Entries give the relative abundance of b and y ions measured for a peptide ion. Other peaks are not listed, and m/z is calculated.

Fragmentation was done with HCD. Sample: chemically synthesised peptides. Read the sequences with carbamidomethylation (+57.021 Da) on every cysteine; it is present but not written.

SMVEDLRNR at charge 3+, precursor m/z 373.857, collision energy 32
175.119[16] [y(1)+]
219.080[10] [b(2)+]
223.135[2] [y(3)++]
279.677[100] [y(4)++]
289.162[7] [y(2)+]
337.191[16] [y(5)++]
401.712[21] [y(6)++]
451.246[85] [y(7)++]
516.766[13] [y(8)++]
558.347[1] [y(4)+]
673.374[2] [y(5)+]
802.417[1] [y(6)+]

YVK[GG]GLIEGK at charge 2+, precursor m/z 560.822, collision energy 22
147.113[3] [y(1)+]
204.134[30] [y(2)+]
263.139[41] [b(2)+]
333.177[22] [y(3)+]
429.756[46] [y(7)++]
446.261[13] [y(4)+]
479.290[20] [y(8)++]
505.277[45] [b(3)+]
559.345[4] [y(5)+]
562.298[3] [b(4)+]
616.366[78] [y(6)+]
675.382[10] [b(5)+]
788.466[17] [b(6)+]
858.504[100] [y(7)+]
917.509[22] [b(7)+]
957.573[4] [y(8)+]
974.531[4] [b(8)+]

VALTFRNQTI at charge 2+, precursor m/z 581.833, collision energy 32
132.102[12] [y(1)+]
171.113[56] [b(2)+]
233.150[13] [y(2)+]
284.197[9] [b(3)+]
385.245[4] [b(4)+]
465.761[3] [b(8)++]
475.251[3] [y(4)+]
516.285[3] [b(9)++]
631.352[15] [y(5)+]
688.414[4] [b(6)+]
778.421[42] [y(6)+]
802.457[5] [b(7)+]
879.468[100] [y(7)+]
930.516[11] [b(8)+]
992.552[71] [y(8)+]
1031.563[5] [b(9)+]
1063.589[33] [y(9)+]